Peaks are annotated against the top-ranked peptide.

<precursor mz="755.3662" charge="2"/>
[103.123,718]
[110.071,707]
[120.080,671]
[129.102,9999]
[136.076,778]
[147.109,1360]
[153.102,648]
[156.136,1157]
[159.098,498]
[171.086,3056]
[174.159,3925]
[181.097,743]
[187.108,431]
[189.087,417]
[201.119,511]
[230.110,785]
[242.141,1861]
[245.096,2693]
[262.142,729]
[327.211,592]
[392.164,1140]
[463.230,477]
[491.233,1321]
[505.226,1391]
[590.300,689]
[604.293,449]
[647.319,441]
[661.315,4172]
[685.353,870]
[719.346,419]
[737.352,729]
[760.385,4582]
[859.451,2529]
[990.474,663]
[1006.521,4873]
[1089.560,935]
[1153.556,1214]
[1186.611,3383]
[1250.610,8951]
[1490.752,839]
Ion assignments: y2 +DK 262.142; y4 +NE 505.226; y5 +V 604.293; y6 +G 661.315; y7 +V 760.385; y8 +V 859.451; y9 +F 1006.521; y10 +M(+15.99) 1153.556; y11 +P 1250.610; b2 +ST 189.087; y1-H2O 129.102; y10-CH4SO 1089.560; y11-CH4SO 1186.611; int. PM(+15.99) 245.096; int. PM(+15.99)F 392.164; int. PM(+15.99)FV 491.233; int. PM(+15.99)FVV 590.300; int. PM(+15.99)FVVG 647.319; imm. F 120.080
Leading candidate: STAPM(+15.99)FVVGVNEDK
P(correct): 0.99
Chemical formula: C65H104N16O23S
Monoisotopic mass: 1508.7181 Da
Error: -0.2 ppm
Intensity explained: 70%
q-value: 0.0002
Residues whose order the peaks leave open: S1-T2, N11-E12, D13-K14

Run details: Digestion: trypsin.